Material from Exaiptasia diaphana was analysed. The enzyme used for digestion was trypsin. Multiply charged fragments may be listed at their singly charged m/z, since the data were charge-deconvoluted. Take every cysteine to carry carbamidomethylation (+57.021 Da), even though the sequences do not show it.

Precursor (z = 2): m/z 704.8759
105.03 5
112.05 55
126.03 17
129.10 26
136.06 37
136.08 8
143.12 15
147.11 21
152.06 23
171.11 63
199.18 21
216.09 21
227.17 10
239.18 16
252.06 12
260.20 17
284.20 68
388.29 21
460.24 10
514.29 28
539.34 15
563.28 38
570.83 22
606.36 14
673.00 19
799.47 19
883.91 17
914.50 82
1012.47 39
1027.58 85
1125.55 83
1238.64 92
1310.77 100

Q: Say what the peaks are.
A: y1 +K at 147.11 | y2 +L at 260.20 | y3 +K at 388.29 | y8 at 1012.47 | y9 +L at 1125.55 | y9 2+ at 563.28 | y10 +I at 1238.64 | b2 +VA at 171.11 | b3 +I at 284.20 | y1-H2O at 129.10 | y7-H3PO4 at 799.47 | y8-H3PO4 at 914.50 | y9-H3PO4 at 1027.58 | y9-H3PO4 2+ at 514.29 | y10-H3PO4 2+ at 570.83 | y11-H3PO4 2+ at 606.36 | a2 at 143.12 | internal IL-CO at 199.18 | internal IL at 227.17

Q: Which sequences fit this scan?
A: VAILDDS[+79.9663]QVKLK
Posterior probability: 99%
Could also be: none

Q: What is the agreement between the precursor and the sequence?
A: The error is -0.1 ppm relative to the theoretical m/z of 704.8760.

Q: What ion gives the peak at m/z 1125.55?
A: m/z 1125.55 is identified as y9, representing the last 9 residues (LDDSQVKLK), charge 1+.

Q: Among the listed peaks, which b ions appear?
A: b2 and b3.

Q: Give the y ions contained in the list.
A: y1, y2, y3, y8, y9 and y10.